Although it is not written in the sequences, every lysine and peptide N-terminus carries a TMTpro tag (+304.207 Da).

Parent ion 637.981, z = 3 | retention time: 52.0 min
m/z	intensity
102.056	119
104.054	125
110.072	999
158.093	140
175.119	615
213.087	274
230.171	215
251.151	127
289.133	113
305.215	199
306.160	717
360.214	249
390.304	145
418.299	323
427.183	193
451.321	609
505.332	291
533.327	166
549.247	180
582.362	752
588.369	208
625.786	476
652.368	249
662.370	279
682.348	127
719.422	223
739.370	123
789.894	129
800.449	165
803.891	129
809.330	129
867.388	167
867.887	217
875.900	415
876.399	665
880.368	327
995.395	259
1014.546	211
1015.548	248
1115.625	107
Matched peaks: 102.056 = Imm-E, 104.054 = Imm-M, 158.093 = y1-NH3+, 175.119 = y1+, 289.133 = y2-NH3+, 305.215 = cleaved tag, 306.160 = y2+, 505.332 = a2+, 533.327 = b2+, 549.247 = y4+, 625.786 = y10++, 662.370 = b3+, 682.348 = b9++, 739.370 = b10++, 803.891 = b11++, 809.330 = y6+, 880.368 = y7+, 995.395 = y8+, 1015.548 = b6-NH3+
Peptide call: VEEVRDAMENEMR, secure, 99%
PTMs: only the fixed ones | Elemental formula: C71[13C]7H131N21[15N]2O28S2 | Backbone bonds with an ion: 9 of 12 | Protein's organism: Mus musculus | Order not shown by the fragments: V1-E2, V4-R5, M8-E9

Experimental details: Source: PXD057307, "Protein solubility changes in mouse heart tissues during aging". The sample was obtained from Mus musculus. Recorded for this sample: material: heart tissue; fraction: 40. Cleaved with trypsin. MS instrument: Q Exactive HF | fragmentation: HCD.